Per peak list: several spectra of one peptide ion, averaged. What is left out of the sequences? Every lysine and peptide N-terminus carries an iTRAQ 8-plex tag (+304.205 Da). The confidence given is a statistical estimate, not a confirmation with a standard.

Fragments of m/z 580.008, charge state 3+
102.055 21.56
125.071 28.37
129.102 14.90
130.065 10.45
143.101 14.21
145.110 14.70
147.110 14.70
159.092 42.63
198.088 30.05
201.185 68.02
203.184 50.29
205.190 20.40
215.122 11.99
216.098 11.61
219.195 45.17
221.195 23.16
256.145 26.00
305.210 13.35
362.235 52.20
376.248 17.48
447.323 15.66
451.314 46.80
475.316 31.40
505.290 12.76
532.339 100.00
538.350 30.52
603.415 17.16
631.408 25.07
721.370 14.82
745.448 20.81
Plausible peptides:
#1 GLGVNTAPWSK 99%
Chemical formula: C65[13C]14H128N20[15N]2O21
Calculated mass: 1737.0035 Da
Explained peaks: 159.092 W immonium; 198.088 internal NT-H2O; 216.098 internal NT; 305.210 intact tag; 362.235 b1; 447.323 a2; 451.314 y1; 475.316 b2; 532.339 b3; 538.350 y2; 603.415 a4; 631.408 b4; 745.448 b5

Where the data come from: The sample comes from Arabidopsis thaliana. The fragments were produced by HCD.